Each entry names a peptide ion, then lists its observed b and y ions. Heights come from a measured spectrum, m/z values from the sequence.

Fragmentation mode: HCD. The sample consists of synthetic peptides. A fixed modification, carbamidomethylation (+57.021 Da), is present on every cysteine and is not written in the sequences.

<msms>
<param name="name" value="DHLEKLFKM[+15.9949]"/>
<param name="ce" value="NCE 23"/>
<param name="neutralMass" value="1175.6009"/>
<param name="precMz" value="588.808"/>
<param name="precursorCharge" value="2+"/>
<masses>166.053 253.093 294.148 366.177 441.217 462.765 495.220 506.285 531.294 554.301 623.315 682.396 736.399 811.438 883.467 924.522 1011.562</masses>
<heights>0.329 0.686 0.146 0.267 0.113 0.026 0.123 0.721 1.000 0.075 0.090 0.108 0.098 0.258 0.162 0.386 0.157</heights>
<assignment>"y1" "b2" "y2" "b3" "y3" "y7^2" "b4" "b8^2" "y8^2" "y4" "b5" "y5" "b6" "y6" "b7" "y7" "b8"</assignment>
</msms>

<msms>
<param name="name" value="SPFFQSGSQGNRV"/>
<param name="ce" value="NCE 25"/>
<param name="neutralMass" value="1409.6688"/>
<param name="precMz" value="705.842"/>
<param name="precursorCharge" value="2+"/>
<masses>185.092 274.187 332.160 388.230 445.252 466.731 479.229 540.265 573.310 607.287 613.799 647.302 660.342 662.326 694.320 717.364 751.341 804.396 838.373 932.454 966.432 1023.453 1079.523 1226.591</masses>
<heights>0.288 0.033 0.565 0.038 0.196 0.062 0.303 0.065 0.106 0.285 0.141 0.156 0.149 0.359 0.104 0.477 0.020 1.000 0.027 0.792 0.032 0.008 0.587 0.236</heights>
<assignment>"b2" "y2" "b3" "y3" "y4" "y9^2" "b4" "y10^2" "y5" "b5" "y11^2" "b12^2" "y6" "y12^2" "b6" "y7" "b7" "y8" "b8" "y9" "b9" "b10" "y10" "y11"</assignment>
</msms>

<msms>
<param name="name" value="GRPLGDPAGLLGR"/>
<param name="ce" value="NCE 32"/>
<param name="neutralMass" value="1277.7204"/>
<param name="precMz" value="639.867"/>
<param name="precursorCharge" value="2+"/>
<masses>175.119 214.130 411.217 467.759 533.306 596.315 611.357 683.420 764.405 821.426 855.468 934.510 968.552 1047.595 1065.605 1104.616</masses>
<heights>0.120 0.223 0.029 0.028 0.151 0.888 0.039 1.000 0.021 0.055 0.040 0.052 0.035 0.037 0.327 0.021</heights>
<assignment>"y1" "b2" "b9^2" "b10^2" "y11^2" "b6" "y12^2" "y7" "b8" "b9" "y9" "b10" "y10" "b11" "y11" "b12"</assignment>
</msms>

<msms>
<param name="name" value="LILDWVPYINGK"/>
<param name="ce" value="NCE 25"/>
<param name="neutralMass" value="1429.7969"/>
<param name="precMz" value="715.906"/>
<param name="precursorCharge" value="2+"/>
<masses>227.175 340.259 691.377 740.434 790.446 976.525 1091.552 1204.636</masses>
<heights>0.519 0.075 1.000 0.100 0.318 0.328 0.393 0.440</heights>
<assignment>"b2" "b3" "y6" "b6" "y7" "y8" "y9" "y10"</assignment>
</msms>

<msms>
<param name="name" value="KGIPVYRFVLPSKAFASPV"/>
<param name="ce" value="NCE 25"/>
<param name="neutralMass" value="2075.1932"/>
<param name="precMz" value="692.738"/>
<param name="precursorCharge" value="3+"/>
<masses>118.086 186.124 215.139 299.208 302.171 407.750 452.250 481.285 508.792 530.819 587.361 635.887 679.403 743.451 778.969 791.443 852.503 888.022 889.504 903.493 931.538 946.046 974.556 1016.578 1060.630 1115.646 1173.714</masses>
<heights>0.014 0.039 1.000 0.395 0.170 0.024 0.059 0.010 0.010 0.081 0.212 0.020 0.019 0.030 0.040 0.014 0.057 0.146 0.658 0.106 0.517 0.022 0.215 0.023 0.021 0.020 0.064</heights>
<assignment>"y1" "b2" "y2" "b3" "y3" "b7^2" "y9^2" "b8^2" "y10^2" "b9^2" "b10^2" "b11^2" "b12^2" "b13^2" "b14^2" "y14^2" "b15^2" "b16^2" "y16^2" "y9" "b17^2" "y17^2" "y18^2" "y10" "b9" "y11" "b10"</assignment>
</msms>

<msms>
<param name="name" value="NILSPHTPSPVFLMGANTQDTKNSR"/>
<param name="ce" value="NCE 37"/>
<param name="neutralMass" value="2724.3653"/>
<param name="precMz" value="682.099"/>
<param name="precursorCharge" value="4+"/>
<masses>175.119 228.134 262.151 303.172 341.218 376.194 475.239 504.289 532.260 567.779 596.289 605.337 661.810 718.352 720.363 763.410 791.886 848.422 889.946 933.462 947.495 949.470 981.989 1032.513 1063.513 1134.550 1143.616 1191.571 1322.612 1435.696</masses>
<heights>0.393 0.992 0.231 0.119 0.234 0.421 0.310 0.262 0.361 0.204 1.000 0.832 0.850 0.214 0.988 0.258 0.219 0.694 0.143 0.130 0.357 0.671 0.151 0.088 0.761 0.202 0.298 0.951 0.454 0.183</heights>
<assignment>"y1" "b2" "y2" "y5^2" "b3" "y3" "y8^2" "y4" "y9^2" "y10^2" "y11^2" "y5" "y12^2" "y13^2" "y6" "b7" "y14^2" "y7" "y16^2" "y17^2" "b9" "y8" "y18^2" "y19^2" "y9" "y10" "b11" "y11" "y12" "y13"</assignment>
</msms>

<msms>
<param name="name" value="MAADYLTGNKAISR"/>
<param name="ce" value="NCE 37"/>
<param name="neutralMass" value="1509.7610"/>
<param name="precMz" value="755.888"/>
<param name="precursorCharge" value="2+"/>
<masses>175.119 203.085 262.151 274.122 373.219 375.235 389.149 423.743 446.272 480.285 552.212 561.817 574.367 619.330 654.849 688.410 690.367 745.432 846.479 959.563 1122.627 1237.654 1308.691 1379.728</masses>
<heights>0.163 0.437 0.118 0.156 0.023 0.077 0.248 0.113 0.151 0.061 0.034 0.066 0.086 0.028 0.037 0.093 0.028 0.461 1.000 0.526 0.278 0.170 0.125 0.038</heights>
<assignment>"y1" "b2" "y2" "b3" "y7^2" "y3" "b4" "y8^2" "y4" "y9^2" "b5" "y10^2" "y5" "y11^2" "y12^2" "y6" "y13^2" "y7" "y8" "y9" "y10" "y11" "y12" "y13"</assignment>
</msms>

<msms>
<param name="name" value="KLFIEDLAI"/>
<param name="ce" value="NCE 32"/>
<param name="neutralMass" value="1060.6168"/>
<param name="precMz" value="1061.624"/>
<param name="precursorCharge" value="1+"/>
<masses>203.139 242.186 389.255 502.339 631.381 746.408 859.492 930.529</masses>
<heights>0.041 0.128 0.381 0.582 0.539 1.000 0.748 0.710</heights>
<assignment>"y2" "b2" "b3" "b4" "b5" "b6" "b7" "b8"</assignment>
</msms>

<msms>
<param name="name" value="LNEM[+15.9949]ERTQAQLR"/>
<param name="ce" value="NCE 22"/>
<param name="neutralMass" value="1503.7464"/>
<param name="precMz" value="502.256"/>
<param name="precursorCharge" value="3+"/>
<masses>228.134 288.203 357.177 395.182 416.262 436.757 445.705 501.278 504.212 509.735 545.253 574.796 615.357 639.317 696.338 716.405</masses>
<heights>0.221 0.008 0.039 0.021 0.028 0.050 0.024 0.115 0.007 0.026 0.007 0.184 0.012 1.000 0.835 0.023</heights>
<assignment>"b2" "y2" "b3" "b6^2" "y3" "y7^2" "b7^2" "y8^2" "b4" "b8^2" "b9^2" "y9^2" "y5" "y10^2" "y11^2" "y6"</assignment>
</msms>

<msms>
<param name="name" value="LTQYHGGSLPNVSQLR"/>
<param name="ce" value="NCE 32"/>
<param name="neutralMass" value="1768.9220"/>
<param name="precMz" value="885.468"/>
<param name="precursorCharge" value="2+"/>
<masses>175.119 215.139 288.203 343.198 416.262 503.294 506.261 602.362 632.841 634.325 643.320 700.341 714.373 716.405 757.363 778.402 798.412 813.458 828.926 844.395 926.542 957.479 1013.574 1070.595 1127.617 1168.575 1264.676 1267.643 1427.739 1555.798 1595.818</masses>
<heights>0.100 0.027 0.044 0.120 0.026 0.120 0.052 0.037 0.488 0.013 0.118 0.064 0.122 0.021 0.040 0.045 0.042 0.573 0.117 0.069 0.114 0.074 0.129 0.258 1.000 0.027 0.409 0.018 0.111 0.019 0.018</heights>
<assignment>"y1" "b2" "y2" "b3" "y3" "y4" "b4" "y5" "y12^2" "b12^2" "b5" "b6" "y13^2" "y6" "b7" "y14^2" "b15^2" "y7" "y15^2" "b8" "y8" "b9" "y9" "y10" "y11" "b11" "y12" "b12" "y13" "y14" "b15"</assignment>
</msms>